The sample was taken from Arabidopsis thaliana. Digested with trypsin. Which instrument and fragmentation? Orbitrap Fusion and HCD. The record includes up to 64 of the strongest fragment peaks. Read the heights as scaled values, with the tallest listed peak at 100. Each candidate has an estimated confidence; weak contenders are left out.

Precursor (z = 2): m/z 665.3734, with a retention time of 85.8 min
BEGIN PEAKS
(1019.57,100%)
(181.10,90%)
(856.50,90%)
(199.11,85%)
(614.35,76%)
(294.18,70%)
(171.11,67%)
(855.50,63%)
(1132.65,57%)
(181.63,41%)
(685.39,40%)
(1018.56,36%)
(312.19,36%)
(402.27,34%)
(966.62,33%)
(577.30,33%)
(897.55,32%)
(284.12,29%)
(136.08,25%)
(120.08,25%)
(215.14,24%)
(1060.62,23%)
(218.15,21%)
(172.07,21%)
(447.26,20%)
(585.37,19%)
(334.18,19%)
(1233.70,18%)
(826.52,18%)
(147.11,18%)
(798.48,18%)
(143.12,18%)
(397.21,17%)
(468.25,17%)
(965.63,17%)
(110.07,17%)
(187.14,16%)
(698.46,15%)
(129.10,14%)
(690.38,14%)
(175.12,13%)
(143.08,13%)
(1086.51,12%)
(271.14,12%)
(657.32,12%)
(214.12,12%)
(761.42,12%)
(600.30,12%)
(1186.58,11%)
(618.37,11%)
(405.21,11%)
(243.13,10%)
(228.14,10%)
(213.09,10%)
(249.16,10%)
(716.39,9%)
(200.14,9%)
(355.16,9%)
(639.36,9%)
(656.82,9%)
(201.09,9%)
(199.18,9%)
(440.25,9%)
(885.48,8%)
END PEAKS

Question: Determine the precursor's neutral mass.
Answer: Mass (neutral) 1328.732 Da, computed as (m/z − 1.00728) × 2.

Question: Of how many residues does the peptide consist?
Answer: The peptide has 13 residues.

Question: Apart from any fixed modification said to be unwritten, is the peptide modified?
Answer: None to report.

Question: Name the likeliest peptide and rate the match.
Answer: PTLYGLAPDALAK [firm]

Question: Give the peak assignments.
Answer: 129.10 is y1-H2O | 136.08 is imm(Y) | 147.11 is y1 | 171.11 is a2 | 181.10 is b2-H2O | 187.14 is internal TL-CO | 199.11 is b2 | 200.14 is y2-H2O | 213.09 is internal PD | 215.14 is internal TL | 218.15 is y2 | 284.12 is internal APD | 294.18 is b3-H2O | 312.19 is b3 | 334.18 is internal LYG | 355.16 is internal APDA | 397.21 is internal LAPD | 402.27 is y4 | 405.21 is internal YGLA | 447.26 is internal LYGL | 468.25 is internal PDALA | 614.35 is y6 | 685.39 is y7 | 716.39 is b7 | 798.48 is y8 | 855.50 is y9 | 1018.56 is y10

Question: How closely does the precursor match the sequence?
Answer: The theoretical m/z is 665.3743, which gives an error of -1.3 ppm.

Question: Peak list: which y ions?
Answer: y1, y2, y4, y6, y7, y8, y9 and y10.

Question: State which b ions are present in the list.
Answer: b2, b3 and b7.